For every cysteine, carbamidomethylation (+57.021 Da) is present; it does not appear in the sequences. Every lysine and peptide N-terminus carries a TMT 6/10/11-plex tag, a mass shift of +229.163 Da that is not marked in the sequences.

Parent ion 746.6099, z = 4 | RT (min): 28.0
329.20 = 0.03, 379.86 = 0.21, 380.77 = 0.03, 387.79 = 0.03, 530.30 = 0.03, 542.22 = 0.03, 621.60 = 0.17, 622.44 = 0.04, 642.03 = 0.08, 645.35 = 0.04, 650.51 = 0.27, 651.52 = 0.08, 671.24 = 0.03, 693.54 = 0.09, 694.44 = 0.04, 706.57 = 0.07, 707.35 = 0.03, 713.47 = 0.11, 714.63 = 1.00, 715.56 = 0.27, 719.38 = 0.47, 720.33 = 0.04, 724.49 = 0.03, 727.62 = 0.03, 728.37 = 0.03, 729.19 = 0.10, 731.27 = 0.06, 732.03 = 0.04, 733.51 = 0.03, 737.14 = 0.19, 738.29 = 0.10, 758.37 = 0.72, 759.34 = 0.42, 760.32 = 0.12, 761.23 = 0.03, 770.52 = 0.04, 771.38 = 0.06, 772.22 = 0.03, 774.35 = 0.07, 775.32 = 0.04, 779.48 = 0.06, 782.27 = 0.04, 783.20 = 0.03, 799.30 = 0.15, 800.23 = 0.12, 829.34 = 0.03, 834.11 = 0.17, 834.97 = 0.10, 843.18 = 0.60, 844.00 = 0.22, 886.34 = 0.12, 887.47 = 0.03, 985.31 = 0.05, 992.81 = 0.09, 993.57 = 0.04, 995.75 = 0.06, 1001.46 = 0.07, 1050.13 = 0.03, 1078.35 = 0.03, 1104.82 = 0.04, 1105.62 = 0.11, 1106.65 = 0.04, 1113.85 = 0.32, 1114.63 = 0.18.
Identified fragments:
* 329.20 = y(3)
* 645.35 = y(6)
* 758.37 = y(7)
* 379.86 = y(7)++
* 829.34 = y(8)
* 886.34 = y(9)
* 650.51 = y(13)++
* 530.30 = b(4)
* 771.38 = b(7)
* 621.60 = b(9)++
* 714.63 = b(11)++
* 799.30 = b(13)++
* 992.81 = b(17)++
* 1113.85 = b(20)++
* 713.47 = y(15)-H2O++
* 834.11 = b(14)-H2O++
* 843.18 = b(14)++ or y(17)++
* 759.34 = y(7) isotope
* 772.22 = b(7) isotope
* 887.47 = y(9) isotope
ID: GDAGP[Oxidation]AGP[Oxidation]KGEP[Oxidation]GSP[Oxidation]GENGAP[Oxidation]GQMGPR - 0.60; or something unlisted - 0.40
Neutral mass: 2982.410 Da

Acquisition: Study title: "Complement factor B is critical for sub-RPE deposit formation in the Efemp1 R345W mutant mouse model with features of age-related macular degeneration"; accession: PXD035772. Taxonomy: Mus musculus. The digest was prepared with trypsin. Which instrument and fragmentation? Orbitrap Fusion Lumos and CID. Low-resolution MS/MS; allow 0.5 m/z on fragment masses.